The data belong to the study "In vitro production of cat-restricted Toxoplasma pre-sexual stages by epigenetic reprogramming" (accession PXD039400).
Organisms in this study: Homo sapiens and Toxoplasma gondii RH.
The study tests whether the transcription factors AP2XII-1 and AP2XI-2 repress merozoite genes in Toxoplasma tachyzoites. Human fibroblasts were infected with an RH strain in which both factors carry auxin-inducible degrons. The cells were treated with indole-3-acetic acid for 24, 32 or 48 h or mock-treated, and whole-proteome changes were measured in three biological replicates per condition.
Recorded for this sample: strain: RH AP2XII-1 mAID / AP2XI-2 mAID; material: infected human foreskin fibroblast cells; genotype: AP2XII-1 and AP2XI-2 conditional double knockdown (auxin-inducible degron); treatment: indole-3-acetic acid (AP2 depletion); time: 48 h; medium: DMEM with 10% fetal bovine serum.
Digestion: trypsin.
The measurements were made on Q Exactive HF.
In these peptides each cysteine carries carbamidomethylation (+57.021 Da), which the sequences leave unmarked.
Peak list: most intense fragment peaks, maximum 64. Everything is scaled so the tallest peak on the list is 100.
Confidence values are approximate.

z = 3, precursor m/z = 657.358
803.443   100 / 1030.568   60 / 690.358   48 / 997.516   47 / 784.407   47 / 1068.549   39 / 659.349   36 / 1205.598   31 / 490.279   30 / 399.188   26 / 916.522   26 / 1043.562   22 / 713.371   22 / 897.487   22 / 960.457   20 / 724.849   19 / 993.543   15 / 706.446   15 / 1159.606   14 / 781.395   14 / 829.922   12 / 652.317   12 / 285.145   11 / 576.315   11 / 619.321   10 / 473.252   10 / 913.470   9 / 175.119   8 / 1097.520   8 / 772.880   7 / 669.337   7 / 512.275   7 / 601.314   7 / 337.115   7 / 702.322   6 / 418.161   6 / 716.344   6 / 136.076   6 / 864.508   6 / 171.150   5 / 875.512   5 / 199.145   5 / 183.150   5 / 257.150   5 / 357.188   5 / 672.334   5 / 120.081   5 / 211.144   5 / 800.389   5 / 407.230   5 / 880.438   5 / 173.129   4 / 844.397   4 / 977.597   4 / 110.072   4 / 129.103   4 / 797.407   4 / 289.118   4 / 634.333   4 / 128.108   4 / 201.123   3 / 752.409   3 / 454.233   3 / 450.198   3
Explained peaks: H immonium 110.07, Y immonium 136.08, a2 171.15, y1 175.12, b2 199.15, internal PIAGD 454.23, y4-NH3 652.32, y4 669.34, y12-NH3 2+ 716.34, y12 2+ 724.85, y13-NH3 2+ 772.88, y13 2+ 781.40, y14 2+ 829.92, y7 997.52, y8 1068.55, y9 1205.60
Putative IDs:
  VVLPIAGDHATNLW(+31.99)YIR: 0.85
  another sequence or form: 0.15
PTMs: dioxidation on W14 | Formula: C91H140N24O25 | Monoisotopic mass: 1969.0421 Da | Explained intensity: 25% | Backbone bonds with an ion: 9 of 16 | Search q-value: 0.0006 | Source protein: Putative transmembrane protein (BN1205_002350, B9PR67) | Protein's organism: Toxoplasma gondii | Precursor neutral mass: 1969.052 Da | Residues whose order the peaks leave open: A6-D8, T11-L13, W14-I16